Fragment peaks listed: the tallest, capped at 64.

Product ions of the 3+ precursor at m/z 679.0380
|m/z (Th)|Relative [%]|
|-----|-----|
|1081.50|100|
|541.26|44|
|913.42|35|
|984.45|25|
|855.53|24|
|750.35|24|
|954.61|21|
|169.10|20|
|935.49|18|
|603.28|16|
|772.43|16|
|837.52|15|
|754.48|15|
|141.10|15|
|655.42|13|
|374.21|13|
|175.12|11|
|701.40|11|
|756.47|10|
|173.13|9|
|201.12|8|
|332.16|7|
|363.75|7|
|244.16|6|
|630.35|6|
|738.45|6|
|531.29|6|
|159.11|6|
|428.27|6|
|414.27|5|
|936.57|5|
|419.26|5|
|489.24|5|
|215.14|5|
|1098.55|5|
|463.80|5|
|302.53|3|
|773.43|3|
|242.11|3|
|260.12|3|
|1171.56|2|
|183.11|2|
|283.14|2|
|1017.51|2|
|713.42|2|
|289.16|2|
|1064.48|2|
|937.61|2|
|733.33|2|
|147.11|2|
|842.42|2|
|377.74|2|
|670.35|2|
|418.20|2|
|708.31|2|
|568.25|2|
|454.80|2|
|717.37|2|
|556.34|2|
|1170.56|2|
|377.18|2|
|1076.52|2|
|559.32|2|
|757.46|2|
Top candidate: KIKDAVVTVPAYFNDAQR
How sure: high
Modifications: none
Calculated mass: 2034.0898 Da
Precursor mass error: +1.2 ppm
Observed mass: 2034.092 Da
Order taken from the database: K1-A5, A16-Q17
Fragment annotation: int PA-CO at 141.10 | int PA at 169.10 | int VT-CO at 173.13 | y1 at 175.12 | int VT-H2O at 183.11 | int VT at 201.12 | int PAY at 332.16 | y3 at 374.21 | b7++ at 377.74 | b8-H2O++ at 419.26 | b8++ at 428.27 | y4 at 489.24 | y9++ at 541.26 | b5 at 556.34 | y5 at 603.28 | b6 at 655.42 | y6-NH3 at 733.33 | y6 at 750.35 | b7 at 754.48 | b8-H2O at 837.52 | b8 at 855.53 | y7 at 913.42 | b9 at 954.61 | y8 at 984.45 | y9-NH3 at 1064.48 | y9 at 1081.50

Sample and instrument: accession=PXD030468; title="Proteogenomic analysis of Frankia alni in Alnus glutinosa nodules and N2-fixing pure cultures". Sample details: organism: Frankia alni; strain: ACN14a. The digest was prepared with trypsin. Acquisition instrument: Q Exactive HF.